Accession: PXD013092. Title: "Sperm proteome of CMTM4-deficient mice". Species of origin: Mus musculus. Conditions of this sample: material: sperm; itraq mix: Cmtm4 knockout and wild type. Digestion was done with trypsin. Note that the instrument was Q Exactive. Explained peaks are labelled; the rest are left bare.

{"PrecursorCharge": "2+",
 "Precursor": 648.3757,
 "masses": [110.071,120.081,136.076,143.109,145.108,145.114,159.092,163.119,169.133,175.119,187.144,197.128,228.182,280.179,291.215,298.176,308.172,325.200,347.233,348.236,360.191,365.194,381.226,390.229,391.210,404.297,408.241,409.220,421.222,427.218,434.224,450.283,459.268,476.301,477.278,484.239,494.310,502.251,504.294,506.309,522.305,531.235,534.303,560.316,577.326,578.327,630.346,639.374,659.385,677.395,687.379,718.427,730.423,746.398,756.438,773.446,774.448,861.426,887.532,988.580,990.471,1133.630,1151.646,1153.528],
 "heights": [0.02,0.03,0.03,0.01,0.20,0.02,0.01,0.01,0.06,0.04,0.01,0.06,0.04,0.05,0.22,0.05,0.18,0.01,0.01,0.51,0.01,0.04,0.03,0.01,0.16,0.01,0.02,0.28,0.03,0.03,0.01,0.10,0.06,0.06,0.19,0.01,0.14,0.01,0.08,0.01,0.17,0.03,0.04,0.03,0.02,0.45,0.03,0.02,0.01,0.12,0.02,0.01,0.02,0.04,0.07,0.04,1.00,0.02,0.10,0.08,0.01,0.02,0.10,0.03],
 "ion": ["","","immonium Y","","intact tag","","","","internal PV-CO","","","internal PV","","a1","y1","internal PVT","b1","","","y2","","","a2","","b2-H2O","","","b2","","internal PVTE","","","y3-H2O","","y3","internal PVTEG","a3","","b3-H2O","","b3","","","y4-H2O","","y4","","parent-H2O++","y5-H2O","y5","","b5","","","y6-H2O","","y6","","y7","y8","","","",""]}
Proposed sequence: [iTRAQ4plex]-YTLPVTEGK[iTRAQ4plex]
Probability correct: 99%
Mods: an iTRAQ 4-plex tag on the N-terminus and an iTRAQ 4-plex tag on K9 | Formula: C54[13C]6H98N12[15N]2O17 | Backbone bonds with an ion: 8 of 8 | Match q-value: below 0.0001 | Organism: Mus musculus